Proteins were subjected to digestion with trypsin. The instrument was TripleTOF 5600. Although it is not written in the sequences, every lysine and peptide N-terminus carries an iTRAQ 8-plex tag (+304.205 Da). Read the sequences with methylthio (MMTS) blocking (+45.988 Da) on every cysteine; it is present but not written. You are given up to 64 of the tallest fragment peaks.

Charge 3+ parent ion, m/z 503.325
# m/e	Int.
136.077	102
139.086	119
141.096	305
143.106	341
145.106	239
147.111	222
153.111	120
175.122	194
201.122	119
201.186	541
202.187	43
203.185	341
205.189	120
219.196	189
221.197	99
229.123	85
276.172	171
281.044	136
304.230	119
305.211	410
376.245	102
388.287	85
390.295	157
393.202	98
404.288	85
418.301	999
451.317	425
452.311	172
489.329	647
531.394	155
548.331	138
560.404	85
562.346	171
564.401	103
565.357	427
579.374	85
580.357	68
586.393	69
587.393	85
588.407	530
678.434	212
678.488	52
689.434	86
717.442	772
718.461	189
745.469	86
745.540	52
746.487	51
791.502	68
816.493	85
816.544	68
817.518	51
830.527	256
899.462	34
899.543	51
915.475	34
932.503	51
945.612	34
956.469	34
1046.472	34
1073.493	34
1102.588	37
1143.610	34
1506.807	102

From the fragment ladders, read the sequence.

The neutral mass of the precursor (m/z 503.325, 3+) is 1506.953 Da.

With water plus a proton (19.018) as the starting point, the y ladder from the C-terminus reads:
y1 451.317: +432.299 = K(+304.21)
y2 565.357: +114.040 = N
y3 678.434: +113.077 = L/I
Gap from the last y ion to MH+: 829.53 = an unread stretch

Reading from the N-terminal end, the b series starts at a proton (1.007):
b1 418.301: +417.294 = L/I with the terminal +304.21
b2 489.329: +71.028 = A
b3 588.407: +99.078 = V
b4 717.442: +129.035 = E
b5 830.527: +113.085 = L/I
The gap from the last b ion to the whole peptide (MH+, less water) is 659.42, which corresponds to an unread stretch

Result: LAVEILNK, 1506.959 Da (calculated). The mass differences alone cannot distinguish L from I.

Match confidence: very high, 99%
Fragment matches: {"y1+": 451.317, "y2+": 565.357, "y3+": 678.434, "b1+": 418.301, "b2+": 489.329, "b3+": 588.407, "b4+": 717.442, "b5+": 830.527, "y2-NH3+": 548.331, "a1+": 390.295, "a3+": 560.404, "intact tag": 305.211}